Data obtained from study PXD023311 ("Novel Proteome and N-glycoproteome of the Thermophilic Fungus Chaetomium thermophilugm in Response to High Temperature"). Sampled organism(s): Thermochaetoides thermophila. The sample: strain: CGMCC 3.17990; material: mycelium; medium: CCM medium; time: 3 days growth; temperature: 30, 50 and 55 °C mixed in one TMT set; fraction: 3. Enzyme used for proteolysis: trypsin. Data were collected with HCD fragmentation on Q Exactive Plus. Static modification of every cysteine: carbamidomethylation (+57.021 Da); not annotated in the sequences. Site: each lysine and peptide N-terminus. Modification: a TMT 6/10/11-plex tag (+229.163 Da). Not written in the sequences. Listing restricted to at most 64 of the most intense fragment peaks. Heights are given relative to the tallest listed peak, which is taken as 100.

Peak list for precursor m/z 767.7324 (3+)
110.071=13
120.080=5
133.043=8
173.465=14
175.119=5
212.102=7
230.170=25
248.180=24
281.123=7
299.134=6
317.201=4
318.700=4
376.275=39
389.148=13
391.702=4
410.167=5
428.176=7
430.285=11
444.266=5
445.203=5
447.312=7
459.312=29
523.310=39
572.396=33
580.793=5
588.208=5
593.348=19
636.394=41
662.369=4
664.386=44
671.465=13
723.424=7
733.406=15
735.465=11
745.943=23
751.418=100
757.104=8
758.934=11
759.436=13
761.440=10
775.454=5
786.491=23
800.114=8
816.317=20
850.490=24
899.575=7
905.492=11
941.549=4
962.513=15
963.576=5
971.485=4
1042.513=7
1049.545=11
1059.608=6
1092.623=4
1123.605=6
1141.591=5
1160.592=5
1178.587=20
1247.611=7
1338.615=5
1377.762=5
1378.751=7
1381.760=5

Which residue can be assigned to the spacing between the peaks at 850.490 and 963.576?
A difference of 113.086 is observed; it matches leucine or isoleucine (L/I), residue mass 113.084.

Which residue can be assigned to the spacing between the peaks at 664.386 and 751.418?
The gap equals 87.032 and corresponds to serine (S), which has a residue mass of 87.032.

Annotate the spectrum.
376.275 [y1 +K], 523.310 [y2 +M[Oxidation]], 636.394 [y3 +L], 318.700 [y3++], 735.465 [y4 +V], 850.490 [y5 +D], 963.576 [y6 +L], 1123.605 [y7 +C], 317.201 [b1 +S], 430.285 [b2 +I], 593.348 [b3 +Y], 664.386 [b4 +A], 751.418 [b5 +S], 905.492 [b7 +PG], 962.513 [b8 +G], 1049.545 [b9 +S], 1178.587 [b10 +E], 1338.615 [b11 +C], 459.312 [y2-CH4SO], 572.396 [y3-CH4SO], 671.465 [y4-CH4SO], 786.491 [y5-CH4SO], 899.575 [y6-CH4SO], 1059.608 [y7-CH4SO], 733.406 [b5-H2O], 723.424 [a5], 212.102 [int(PGG)], 299.134 [int(SPGG)], 389.148 [int(CLD)], 428.176 [int(PGGSE)], 588.208 [int(PGGSEC)], 133.043 [imm C(cam)], 230.170 [cleaved tag]

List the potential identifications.
SIYASPGGSECLDVLM[Oxidation]K
Confidence: 99%

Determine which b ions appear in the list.
b1, b2, b3, b4, b5, b7, b8, b9, b10 and b11.

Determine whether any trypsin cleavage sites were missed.
It has none.

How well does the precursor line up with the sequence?
theoretical_mz=767.7339; error=-1.9 ppm.

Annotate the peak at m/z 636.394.
It is y3 at m/z 636.394: the last 3 residues (LMK), charge 1+.